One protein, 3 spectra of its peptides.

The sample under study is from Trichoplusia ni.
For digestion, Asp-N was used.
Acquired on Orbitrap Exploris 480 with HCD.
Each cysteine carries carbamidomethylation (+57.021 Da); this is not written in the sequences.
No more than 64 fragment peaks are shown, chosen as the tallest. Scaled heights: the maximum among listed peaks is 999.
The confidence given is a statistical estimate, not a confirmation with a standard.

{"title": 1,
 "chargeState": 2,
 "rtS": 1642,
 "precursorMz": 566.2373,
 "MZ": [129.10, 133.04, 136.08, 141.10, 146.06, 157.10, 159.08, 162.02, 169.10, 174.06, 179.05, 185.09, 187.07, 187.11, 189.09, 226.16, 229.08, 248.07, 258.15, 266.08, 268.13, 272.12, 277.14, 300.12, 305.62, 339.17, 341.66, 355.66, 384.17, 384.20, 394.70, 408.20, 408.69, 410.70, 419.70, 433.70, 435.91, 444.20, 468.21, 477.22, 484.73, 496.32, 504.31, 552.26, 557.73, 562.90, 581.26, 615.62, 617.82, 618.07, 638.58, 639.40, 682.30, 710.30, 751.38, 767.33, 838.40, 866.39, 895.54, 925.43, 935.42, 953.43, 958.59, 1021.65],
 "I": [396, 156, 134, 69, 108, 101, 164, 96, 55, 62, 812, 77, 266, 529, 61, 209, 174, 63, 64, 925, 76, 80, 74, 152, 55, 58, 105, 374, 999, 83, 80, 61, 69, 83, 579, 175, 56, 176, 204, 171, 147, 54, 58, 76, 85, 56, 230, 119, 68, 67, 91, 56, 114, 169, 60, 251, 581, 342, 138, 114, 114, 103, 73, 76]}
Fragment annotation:
m/z 179.05: y1 +C
m/z 266.08: y2 +S
m/z 174.06: b1 +(+42.01)-M
m/z 444.20: b3 +NR
m/z 581.26: b4 +H
m/z 710.30: b5 +E
m/z 355.66: b5(2+)
m/z 767.33: b6 +G
m/z 384.17: b6(2+)
m/z 866.39: b7 +V
m/z 433.70: b7(2+)
m/z 953.43: b8 +S
m/z 477.22: b8(2+)
m/z 248.07: y2-H2O
m/z 935.42: b8-H2O
m/z 468.21: b8-H2O(2+)
m/z 146.06: a1
m/z 838.40: a7
m/z 925.43: a8
m/z 129.10: int GV-CO
m/z 157.10: int GV
m/z 159.08: int EG-CO
m/z 169.10: int VS-H2O
m/z 187.07: int EG
m/z 187.11: int VS
m/z 133.04: C(cam) immonium
Assignment: (+42.01)-MNRHEGVSC (99%)

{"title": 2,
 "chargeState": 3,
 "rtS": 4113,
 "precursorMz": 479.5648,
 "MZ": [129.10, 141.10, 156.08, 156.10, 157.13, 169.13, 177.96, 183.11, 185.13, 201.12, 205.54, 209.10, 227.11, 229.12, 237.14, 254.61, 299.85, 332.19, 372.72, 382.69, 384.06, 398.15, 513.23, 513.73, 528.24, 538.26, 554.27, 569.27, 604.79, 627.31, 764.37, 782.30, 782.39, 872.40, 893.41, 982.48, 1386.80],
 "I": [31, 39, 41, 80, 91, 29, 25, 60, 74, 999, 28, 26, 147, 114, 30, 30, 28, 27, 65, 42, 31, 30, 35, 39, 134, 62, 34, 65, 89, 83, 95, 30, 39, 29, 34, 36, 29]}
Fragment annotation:
m/z 227.11: y2 +HA
m/z 528.24: y5 +TAE
m/z 627.31: y6 +V
m/z 764.37: y7 +H
m/z 382.69: y7(2+)
m/z 893.41: y8 +E
m/z 569.27: y10(2+) +LM
m/z 604.79: y11(2+) +A
m/z 229.12: b2 +DI
m/z 209.10: y2-H2O
m/z 201.12: a2
m/z 157.13: int IA-CO
m/z 185.13: int IA
m/z 237.14: int HV
m/z 398.15: int MEH
Assignment: DIALMEHVTAEHA (99%)

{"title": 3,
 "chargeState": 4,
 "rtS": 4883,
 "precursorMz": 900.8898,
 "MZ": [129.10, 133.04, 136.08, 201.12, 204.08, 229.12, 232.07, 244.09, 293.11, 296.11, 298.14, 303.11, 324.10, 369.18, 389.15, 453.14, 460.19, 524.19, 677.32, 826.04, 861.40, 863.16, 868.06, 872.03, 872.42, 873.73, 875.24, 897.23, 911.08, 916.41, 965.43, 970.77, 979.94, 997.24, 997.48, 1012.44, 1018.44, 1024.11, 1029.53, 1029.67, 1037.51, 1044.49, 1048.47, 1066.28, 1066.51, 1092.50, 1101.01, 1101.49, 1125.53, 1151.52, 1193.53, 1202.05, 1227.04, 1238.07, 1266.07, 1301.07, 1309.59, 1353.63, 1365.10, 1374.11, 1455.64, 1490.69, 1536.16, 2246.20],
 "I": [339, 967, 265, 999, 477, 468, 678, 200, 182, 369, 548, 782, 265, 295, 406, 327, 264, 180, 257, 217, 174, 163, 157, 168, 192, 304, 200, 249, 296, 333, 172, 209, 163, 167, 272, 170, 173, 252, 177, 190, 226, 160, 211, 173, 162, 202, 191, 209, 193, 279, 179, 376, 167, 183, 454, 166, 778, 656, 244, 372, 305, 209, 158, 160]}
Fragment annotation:
m/z 997.48: y8
m/z 1125.53: y9 +Q
m/z 1353.63: y11 +PM
m/z 677.32: y11(2+)
m/z 1490.69: y12 +H
m/z 979.94: y16(2+)
m/z 1101.01: y18(2+) +NQ
m/z 1151.52: y19(2+) +T
m/z 1202.05: y20(2+) +T
m/z 1266.07: y22(2+) +GA
m/z 1309.59: y23(2+) +S
m/z 1374.11: y24(2+) +E
m/z 916.41: y24(3+)
m/z 1455.64: y25(2+) +Y
m/z 970.77: y25(3+)
m/z 1024.11: y26(3+) +C
m/z 229.12: b2 +DL
m/z 389.15: b3 +C
m/z 460.19: b4 +A
m/z 1092.50: y18-NH3(2+)
m/z 1193.53: y20-NH3(2+)
m/z 1301.07: y23-NH3(2+)
m/z 1365.10: y24-H2O(2+)
m/z 201.12: a2
m/z 204.08: int CA-CO
m/z 232.07: int CA
m/z 293.11: int YE
m/z 296.11: int CY-CO
m/z 303.11: int CAA
m/z 324.10: int CY
m/z 453.14: int CYE
m/z 524.19: int ACYE
m/z 133.04: C(cam) immonium
m/z 136.08: Y immonium
Assignment: DLCAACYESGATTNQHTTEHPMQCILSRSDF (99%)

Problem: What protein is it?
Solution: RING-type E3 ubiquitin transferase (LOC113499596, A0A7E5W6Q4).

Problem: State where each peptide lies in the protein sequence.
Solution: MNRHEGVSC (1-9), DLCAACYESGATTNQHTTEHPMQCILSRSDF (31-61), DIALMEHVTAEHA (90-102).

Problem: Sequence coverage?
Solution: They cover 14% of the protein, 53 of its 373 residues.